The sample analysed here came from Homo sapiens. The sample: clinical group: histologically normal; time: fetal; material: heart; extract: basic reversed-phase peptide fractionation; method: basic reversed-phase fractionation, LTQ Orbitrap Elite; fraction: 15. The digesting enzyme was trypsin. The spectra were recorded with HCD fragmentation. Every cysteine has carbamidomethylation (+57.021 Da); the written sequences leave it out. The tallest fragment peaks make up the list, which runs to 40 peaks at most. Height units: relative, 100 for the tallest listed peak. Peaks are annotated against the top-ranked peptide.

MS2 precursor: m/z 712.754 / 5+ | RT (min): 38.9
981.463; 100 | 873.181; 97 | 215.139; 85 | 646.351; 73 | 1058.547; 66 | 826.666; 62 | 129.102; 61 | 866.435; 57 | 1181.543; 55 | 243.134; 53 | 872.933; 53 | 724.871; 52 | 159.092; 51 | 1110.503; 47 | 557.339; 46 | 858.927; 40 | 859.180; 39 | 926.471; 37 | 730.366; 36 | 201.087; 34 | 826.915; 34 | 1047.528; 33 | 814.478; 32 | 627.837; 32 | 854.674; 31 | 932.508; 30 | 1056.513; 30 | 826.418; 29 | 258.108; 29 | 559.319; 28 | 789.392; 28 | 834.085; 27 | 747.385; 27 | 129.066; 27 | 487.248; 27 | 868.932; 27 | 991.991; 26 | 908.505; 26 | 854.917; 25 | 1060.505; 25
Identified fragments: 129.066 b2; 129.102 y1-H2O; 159.092 immonium W; 258.108 b3; 487.248 b14+++; 724.871 y13++; 730.366 b14++; 747.385 y7; 789.392 y14++; 834.085 y23+++; 854.917 y15++; 926.471 b18++; 932.508 y9; 981.463 b27+++; 991.991 b19++; 1047.528 y10; 1056.513 b20++; 1060.505 b10
Putative peptide: AGEAFRLEADVSGRPPPTMEWSKDGKELEGTAK, probability 90%
Modified residues: none; Elemental formula: C154H243N43O52S; Explained intensity: 39%; Protein: Titin (TTN, Q8WZ42); Position in protein: 22402-22434; Neutral mass: 3558.734 Da; Stretches of unproven order: A1-G2, A4-D10, V11-R14, P15-T18, W21-K23, G25-K26, L28-K33